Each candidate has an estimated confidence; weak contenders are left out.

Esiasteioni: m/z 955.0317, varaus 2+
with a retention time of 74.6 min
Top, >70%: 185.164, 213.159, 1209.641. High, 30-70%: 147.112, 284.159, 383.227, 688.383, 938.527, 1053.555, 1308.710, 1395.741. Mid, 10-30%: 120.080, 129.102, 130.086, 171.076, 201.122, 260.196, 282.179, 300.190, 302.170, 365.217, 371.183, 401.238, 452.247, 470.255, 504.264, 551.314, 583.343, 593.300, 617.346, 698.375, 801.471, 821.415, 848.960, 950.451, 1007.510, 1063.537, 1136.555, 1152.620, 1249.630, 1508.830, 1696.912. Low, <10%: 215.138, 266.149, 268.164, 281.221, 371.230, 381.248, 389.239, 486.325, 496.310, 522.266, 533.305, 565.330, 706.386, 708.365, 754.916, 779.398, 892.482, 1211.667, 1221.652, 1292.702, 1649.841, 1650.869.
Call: VISTLSVGVDHLALDEIK
Estimated confidence: 0.99
Modified residues: none; Formula: C85H145N21O28; Mass error: -4.2 ppm; Share of listed intensity explained: 73%; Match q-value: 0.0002; Source protein: Glyoxylate reductase/hydroxypyruvate reductase (Grhpr, Q91Z53); Residues: 77-94; Organism: Mus musculus; Observed mass: 1908.049 Da
Matched peaks: {"y1-H2O": 129.10, "y1-NH3": 130.09, "y1": 147.11, "a2": 185.16, "internal IS": 201.12, "b2": 213.16, "internal TL": 215.14, "y2": 260.20, "b3-H2O": 282.18, "internal IST-H2O": 284.16, "b3": 300.19, "internal IST": 302.17, "y3-H2O": 371.23, "b4-H2O": 383.23, "y3": 389.24, "b4": 401.24, "b5-H2O": 496.31, "y4": 504.26, "b6-H2O": 583.34, "y5": 617.35, "y6": 688.38, "y13^2+": 698.38, "y14^2+": 754.92, "y7": 801.47, "y16^2+": 848.96, "y8": 938.53, "y9": 1053.56, "y10": 1152.62, "y11": 1209.64, "y12": 1308.71, "y13": 1395.74, "y14": 1508.83, "y16": 1696.91}

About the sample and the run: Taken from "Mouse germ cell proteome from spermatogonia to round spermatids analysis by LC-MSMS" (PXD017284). Sample origin: Mus musculus. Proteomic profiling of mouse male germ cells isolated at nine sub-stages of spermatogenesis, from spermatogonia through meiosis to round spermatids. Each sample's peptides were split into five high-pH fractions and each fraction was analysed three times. Experimental condition: material: male germ cells; fraction: fraction 3. The proteins were cleaved with trypsin. Acquisition details: instrument Q Exactive HF, fragmentation HCD.